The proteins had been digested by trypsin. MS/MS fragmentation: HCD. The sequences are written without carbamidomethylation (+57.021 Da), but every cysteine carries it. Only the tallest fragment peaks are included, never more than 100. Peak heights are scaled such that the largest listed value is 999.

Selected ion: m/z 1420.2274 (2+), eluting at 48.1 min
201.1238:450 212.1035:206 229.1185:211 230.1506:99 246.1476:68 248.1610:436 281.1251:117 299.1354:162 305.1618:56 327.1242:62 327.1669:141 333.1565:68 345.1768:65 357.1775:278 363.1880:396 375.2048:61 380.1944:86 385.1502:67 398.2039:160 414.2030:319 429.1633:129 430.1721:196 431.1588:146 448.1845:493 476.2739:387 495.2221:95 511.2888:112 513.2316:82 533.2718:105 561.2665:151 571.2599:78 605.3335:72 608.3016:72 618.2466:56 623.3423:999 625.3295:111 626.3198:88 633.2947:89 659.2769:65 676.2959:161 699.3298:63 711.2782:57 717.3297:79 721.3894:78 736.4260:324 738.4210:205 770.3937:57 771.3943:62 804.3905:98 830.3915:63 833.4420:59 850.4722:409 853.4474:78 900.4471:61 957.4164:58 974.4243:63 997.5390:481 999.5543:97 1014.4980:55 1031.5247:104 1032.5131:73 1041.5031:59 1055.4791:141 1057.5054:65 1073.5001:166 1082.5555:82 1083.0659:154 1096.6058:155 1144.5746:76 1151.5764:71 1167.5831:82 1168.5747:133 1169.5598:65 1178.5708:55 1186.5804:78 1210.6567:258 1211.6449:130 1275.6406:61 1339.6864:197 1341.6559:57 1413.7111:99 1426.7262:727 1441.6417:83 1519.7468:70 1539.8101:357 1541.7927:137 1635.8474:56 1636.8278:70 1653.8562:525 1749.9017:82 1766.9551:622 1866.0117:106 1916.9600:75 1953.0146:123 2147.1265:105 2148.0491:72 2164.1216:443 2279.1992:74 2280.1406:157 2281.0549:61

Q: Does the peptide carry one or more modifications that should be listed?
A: No, nothing to report.

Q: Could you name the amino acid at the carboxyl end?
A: Lysine [K].

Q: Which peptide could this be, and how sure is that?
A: DIQGFDPNSVLNLSENVFNIFLDTK (0.90)

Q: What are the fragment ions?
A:
  248.1610 y2+
  363.1880 y3+
  476.2739 y4+
  623.3423 y5+
  736.4260 y6+
  850.4722 y7+
  997.5390 y8+
  1096.6058 y9+
  1210.6567 y10+
  1339.6864 y11+
  1426.7262 y12+
  1539.8101 y13+
  1653.8562 y14+
  1766.9551 y15+
  1866.0117 y16+
  1953.0146 y17+
  2164.1216 y19+
  1082.5555 y19++
  229.1185 b2+
  357.1775 b3+
  414.2030 b4+
  561.2665 b5+
  676.2959 b6+
  974.4243 b9+
  1073.5001 b10+
  1186.5804 b11+
  1413.7111 b13+
  230.1506 y2-H2O+
  345.1768 y3-H2O+
  605.3335 y5-H2O+
  833.4420 y7-NH3+
  1635.8474 y14-H2O+
  1636.8278 y14-NH3+
  1749.9017 y15-NH3+
  2147.1265 y19-NH3+
  659.2769 b6-NH3+
  1055.4791 b10-H2O+
  1168.5747 b11-H2O+
  1169.5598 b11-NH3+
  201.1238 a2+
  533.2718 a5+
  212.1035 internal PN
  281.1251 internal PNS-H2O
  299.1354 internal PNS
  333.1565 internal QGF
  375.2048 internal FNI
  398.2039 internal PNSV
  448.1845 internal QGFD
  511.2888 internal PNSVL
  625.3295 internal PNSVLN
  1083.0659 y19++ isotope

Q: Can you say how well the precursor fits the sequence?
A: From the calculated m/z, 1420.2111, an error of +11.5 ppm follows.

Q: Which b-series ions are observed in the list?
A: b2, b3, b4, b5, b6, b9, b10, b11 and b13.

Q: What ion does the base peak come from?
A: For m/z 623.3423, the assignment is y5+: the last 5 residues (FLDTK), charge 1+.

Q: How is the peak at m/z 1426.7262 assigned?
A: Ion y12+ is the peak at m/z 1426.7262: the last 12 residues (SENVFNIFLDTK), charge 1+.